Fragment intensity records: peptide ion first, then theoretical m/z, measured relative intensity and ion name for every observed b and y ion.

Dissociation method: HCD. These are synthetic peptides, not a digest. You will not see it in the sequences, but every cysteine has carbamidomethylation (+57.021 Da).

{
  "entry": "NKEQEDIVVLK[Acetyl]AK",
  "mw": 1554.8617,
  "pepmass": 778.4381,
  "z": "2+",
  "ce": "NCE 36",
  "peaks": {"147.113": [26, "y1"], "218.150": [42, "y2"], "243.145": [51, "b2"], "372.188": [58, "b3"], "388.255": [100, "y3"], "500.246": [3, "b4"], "501.340": [83, "y4"], "600.408": [61, "y5"], "629.289": [5, "b5"], "699.476": [37, "y6"], "744.316": [14, "b6"], "812.560": [21, "y7"], "857.400": [17, "b7"], "927.587": [20, "y8"], "956.468": [24, "b8"], "1055.537": [17, "b9"], "1056.630": [27, "y9"], "1168.621": [15, "b10"], "1184.688": [24, "y10"], "1313.731": [25, "y11"]}
}

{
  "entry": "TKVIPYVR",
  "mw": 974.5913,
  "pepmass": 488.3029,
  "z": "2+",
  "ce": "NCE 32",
  "peaks": {"175.119": [10, "y1"], "230.150": [35, "b2"], "267.655": [2, "y4^2+"], "274.187": [1, "y2"], "329.218": [24, "b3"], "437.251": [1, "y3"], "437.779": [5, "y7^2+"], "442.302": [8, "b4"], "534.303": [75, "y4"], "647.388": [52, "y5"], "746.456": [100, "y6"]}
}

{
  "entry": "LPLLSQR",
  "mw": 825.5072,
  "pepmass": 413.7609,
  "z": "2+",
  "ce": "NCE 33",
  "peaks": {"175.119": [20, "y1"], "211.144": [33, "b2"], "303.178": [4, "y2"], "324.228": [5, "b3"], "357.219": [45, "y6^2+"], "390.210": [36, "y3"], "503.294": [100, "y4"], "616.378": [98, "y5"], "713.430": [47, "y6"]}
}